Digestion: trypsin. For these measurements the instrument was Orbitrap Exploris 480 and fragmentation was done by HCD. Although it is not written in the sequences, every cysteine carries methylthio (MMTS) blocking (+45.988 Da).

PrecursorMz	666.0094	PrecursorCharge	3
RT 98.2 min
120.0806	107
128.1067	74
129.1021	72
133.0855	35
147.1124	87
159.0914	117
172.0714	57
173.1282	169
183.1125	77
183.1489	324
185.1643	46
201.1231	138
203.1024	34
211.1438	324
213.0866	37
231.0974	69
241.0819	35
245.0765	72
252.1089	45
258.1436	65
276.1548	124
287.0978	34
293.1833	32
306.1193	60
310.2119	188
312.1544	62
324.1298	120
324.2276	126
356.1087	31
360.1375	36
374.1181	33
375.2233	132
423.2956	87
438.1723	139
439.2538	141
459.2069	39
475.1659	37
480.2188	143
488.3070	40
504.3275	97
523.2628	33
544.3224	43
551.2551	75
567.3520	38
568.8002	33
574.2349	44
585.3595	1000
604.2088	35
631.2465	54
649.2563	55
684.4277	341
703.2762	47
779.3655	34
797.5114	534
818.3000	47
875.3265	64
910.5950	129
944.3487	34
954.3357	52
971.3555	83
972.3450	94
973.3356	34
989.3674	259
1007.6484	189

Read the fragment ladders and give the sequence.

Charge 3+ and m/z 666.0094 put the neutral mass of the precursor at 1995.006 Da.

Stepping through the y ions from the C-terminus, beginning from water plus a proton (19.018):
y1 147.1124: +128.0946 = K
y2 276.1548: +129.0424 = E
y3 375.2233: +99.0685 = V
y4 488.3070: +113.0837 = L/I
y5 585.3595: +97.0525 = P
y6 684.4277: +99.0682 = V
y7 797.5114: +113.0837 = L/I
y8 910.5950: +113.0836 = L/I
y9 1007.6484: +97.0534 = P
What is left from the last y ion to MH+: 988.37 = a stretch that the mass alone does not identify

The b ions, taken from the N-terminus, build up from a proton (1.007):
b2 201.1231: +200.1158 = maybe L/I + S, or T + V; order not shown
b4 459.2069: +258.0838 = tentatively E + E
b5 574.2349: +115.0280 = D
b6 703.2762: +129.0413 = E
b7 818.3000: +115.0238 = D
b8 875.3265: +57.0265 = G
b9 989.3674: +114.0409 = N

These steps get as far as [200.1158 Da][258.0838 Da]DEDGNPLLVPLVEK, leaving the gaps open. Each L may be isoleucine.

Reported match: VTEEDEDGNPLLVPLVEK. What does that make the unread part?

Gap 200.1158 -> VT (200.116)
Gap 258.0838 -> EE (258.085)
Peptide mass: 1995.005 Da (calculated).

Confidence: 0.99
Peak labels: [(129.10, "y1-H2O"), (147.11, "y1"), (172.07, "internal GN"), (173.13, "a2"), (183.11, "b2-H2O"), (183.15, "internal PL-CO"), (201.12, "b2"), (203.10, "internal TE-CO"), (211.14, "internal PL"), (213.09, "internal TE-H2O"), (231.10, "internal TE"), (245.08, "internal ED"), (258.14, "y2-H2O"), (276.15, "y2"), (287.10, "internal DGN"), (293.18, "y5 2+"), (310.21, "internal LVP"), (312.15, "b3-H2O"), (324.23, "internal PLL"), (356.11, "internal EED-H2O"), (360.14, "internal TEE"), (374.12, "internal EED"), (375.22, "y3"), (423.30, "internal PLLV"), (439.25, "internal PLVE"), (459.21, "b4"), (475.17, "internal TEED"), (488.31, "y4"), (504.33, "y9 2+"), (567.35, "y5-H2O"), (574.23, "b5"), (585.36, "y5"), (684.43, "y6"), (703.28, "b6"), (797.51, "y7"), (818.30, "b7"), (875.33, "b8"), (910.60, "y8"), (971.36, "b9-H2O"), (972.35, "b9-NH3"), (989.37, "b9"), (1007.65, "y9")]